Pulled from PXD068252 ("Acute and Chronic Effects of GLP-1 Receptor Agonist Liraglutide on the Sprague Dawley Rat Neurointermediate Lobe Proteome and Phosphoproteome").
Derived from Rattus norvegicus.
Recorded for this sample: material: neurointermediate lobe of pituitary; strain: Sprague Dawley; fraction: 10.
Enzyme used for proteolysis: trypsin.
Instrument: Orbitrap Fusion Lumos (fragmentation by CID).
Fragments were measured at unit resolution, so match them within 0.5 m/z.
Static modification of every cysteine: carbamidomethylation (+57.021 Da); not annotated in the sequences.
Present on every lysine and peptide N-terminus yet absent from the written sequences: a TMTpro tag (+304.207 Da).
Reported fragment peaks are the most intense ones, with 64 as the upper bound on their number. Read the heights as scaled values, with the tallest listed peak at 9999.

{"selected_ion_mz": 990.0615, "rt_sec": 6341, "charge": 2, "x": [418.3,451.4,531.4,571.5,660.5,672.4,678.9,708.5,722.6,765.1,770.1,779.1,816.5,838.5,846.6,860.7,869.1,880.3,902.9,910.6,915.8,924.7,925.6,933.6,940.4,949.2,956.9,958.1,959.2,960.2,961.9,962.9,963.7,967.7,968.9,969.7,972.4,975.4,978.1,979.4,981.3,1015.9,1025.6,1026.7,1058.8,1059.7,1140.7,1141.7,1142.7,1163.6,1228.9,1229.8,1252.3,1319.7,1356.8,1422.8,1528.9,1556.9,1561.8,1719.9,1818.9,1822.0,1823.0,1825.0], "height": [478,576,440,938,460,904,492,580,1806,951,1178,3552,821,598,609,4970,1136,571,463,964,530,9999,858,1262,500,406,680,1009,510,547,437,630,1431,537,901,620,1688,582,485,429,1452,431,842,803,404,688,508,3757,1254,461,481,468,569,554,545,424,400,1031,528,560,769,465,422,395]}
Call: LLERPLDSQSIYQL, very high
Mods: only the fixed ones; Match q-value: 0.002; Protein match: Secretogranin-2 (Scg2, P10362); Location: 340-353; Species: Rattus norvegicus; Observed mass: 1978.108 Da
Peak annotations: b1+ 418.3, b2+ 531.4, b7++ 571.5, b10++ 722.6, b11-H2O++ 770.1, b11++ 779.1, b4+ 816.5, y7+ 838.5, b12++ 860.7, b13++ 924.7, p-H2O++ 981.3, b7+ 1141.7, b7+ isotope 1142.7, y10+ 1163.6, b8+ 1228.9, b8+ isotope 1229.8, y11+ 1319.7, b9+ 1356.8, a11+ 1528.9, b11+ 1556.9, y13+ 1561.8, b12+ 1719.9